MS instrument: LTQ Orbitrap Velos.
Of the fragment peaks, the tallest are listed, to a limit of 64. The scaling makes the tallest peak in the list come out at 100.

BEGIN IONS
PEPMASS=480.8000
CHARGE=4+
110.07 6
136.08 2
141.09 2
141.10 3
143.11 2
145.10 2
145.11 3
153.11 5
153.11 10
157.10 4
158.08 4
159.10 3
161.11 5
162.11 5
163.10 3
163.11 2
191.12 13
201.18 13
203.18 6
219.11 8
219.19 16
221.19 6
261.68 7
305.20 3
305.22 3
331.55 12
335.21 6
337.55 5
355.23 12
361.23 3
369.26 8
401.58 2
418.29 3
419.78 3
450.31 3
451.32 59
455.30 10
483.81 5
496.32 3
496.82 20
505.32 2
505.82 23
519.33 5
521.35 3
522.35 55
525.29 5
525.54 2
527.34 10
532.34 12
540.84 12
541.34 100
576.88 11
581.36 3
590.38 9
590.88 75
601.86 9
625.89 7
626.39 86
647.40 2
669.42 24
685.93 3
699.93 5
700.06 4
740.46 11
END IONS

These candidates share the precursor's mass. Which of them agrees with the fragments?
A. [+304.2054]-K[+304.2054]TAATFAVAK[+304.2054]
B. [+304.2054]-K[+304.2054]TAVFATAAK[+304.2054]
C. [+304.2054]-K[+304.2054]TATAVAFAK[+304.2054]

The answer is C. Per candidate, the matched b and y ions number 8 for A, 7 for B and 14 for C.

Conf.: high
Marked peaks: 541.34 (b5²⁺) | 626.39 (b7²⁺) | 590.88 (b6²⁺) | 451.32 (y1) | 522.35 (y2) | 669.42 (y3) | 505.82 (b4²⁺) | 496.82 (b4-H2O²⁺) | 191.12 (AF-CO internal) | 532.34 (b5-H2O²⁺) | 740.46 (y4) | 455.30 (b3²⁺) | 219.11 (AF internal) | 369.26 (b1²⁺) | 261.68 (y2²⁺) | 335.21 (y3²⁺) | 699.93 (b8²⁺) | 419.78 (b2²⁺) | 305.22 (cleaved tag) | 505.32 (y2-NH3)